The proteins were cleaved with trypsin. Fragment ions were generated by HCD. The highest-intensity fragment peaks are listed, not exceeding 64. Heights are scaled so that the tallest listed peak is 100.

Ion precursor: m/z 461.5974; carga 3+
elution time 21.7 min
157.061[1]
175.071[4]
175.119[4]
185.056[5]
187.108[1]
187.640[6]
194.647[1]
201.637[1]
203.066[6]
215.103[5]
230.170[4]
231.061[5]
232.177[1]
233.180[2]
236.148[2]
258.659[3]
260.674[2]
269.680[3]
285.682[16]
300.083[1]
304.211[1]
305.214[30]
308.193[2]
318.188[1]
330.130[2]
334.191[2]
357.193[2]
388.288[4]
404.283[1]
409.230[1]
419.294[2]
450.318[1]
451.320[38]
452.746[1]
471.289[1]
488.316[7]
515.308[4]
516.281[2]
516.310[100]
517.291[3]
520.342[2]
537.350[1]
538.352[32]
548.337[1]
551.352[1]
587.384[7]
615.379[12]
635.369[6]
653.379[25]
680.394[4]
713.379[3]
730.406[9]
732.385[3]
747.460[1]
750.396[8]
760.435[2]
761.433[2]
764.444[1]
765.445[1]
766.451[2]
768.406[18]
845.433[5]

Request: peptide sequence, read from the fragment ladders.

In neutral form, the 3+ precursor at m/z 461.5974 has a mass of 1381.770 Da.

Starting from water plus a proton (19.018), the y series reads from the C-terminus:
y1 451.320: +432.302 = K(+304.21)
y2 538.352: +87.032 = S
y3 653.379: +115.027 = D
y4 768.406: +115.027 = D
Last y -> MH+ (whole peptide): 614.37 = an unassigned stretch

b series, reading in from the N-terminus, initial value a proton (1.007):
b2 516.310: +515.303 = a mass that would fit N + P, after taking off the terminal +304.21
b3 615.379: +99.069 = V
b4 730.406: +115.027 = D
b5 845.433: +115.027 = D
MH+ less water exceeds the last b ion by 519.33, corresponding to a mass that would fit K(+304.21) + S

These steps get as far as (515.303 Da)VDDSK[+304.2071], leaving the gaps open.

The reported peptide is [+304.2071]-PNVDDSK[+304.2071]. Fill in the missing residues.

515.303: [+304.2071]-PN, 515.303 by calculation
Total: 1381.770 Da calculated, 1381.770 Da from the precursor.

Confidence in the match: 0.98
Peak identities:
internal DS-CO: 175.071
internal DS-H2O: 185.056
internal VD-CO: 187.108
internal DS: 203.066
internal VD: 215.103
internal DD: 231.061
y2-H2O²⁺: 260.674
y2²⁺: 269.680
cleaved tag: 305.214
y3-H2O²⁺: 318.188
internal VDD: 330.130
y1: 451.320
a2: 488.316
b2: 516.310
y2-H2O: 520.342
y2: 538.352
a3: 587.384
b3: 615.379
y3-H2O: 635.369
y3: 653.379
b4-NH3: 713.379
b4: 730.406
y4-H2O: 750.396
y4: 768.406
b5: 845.433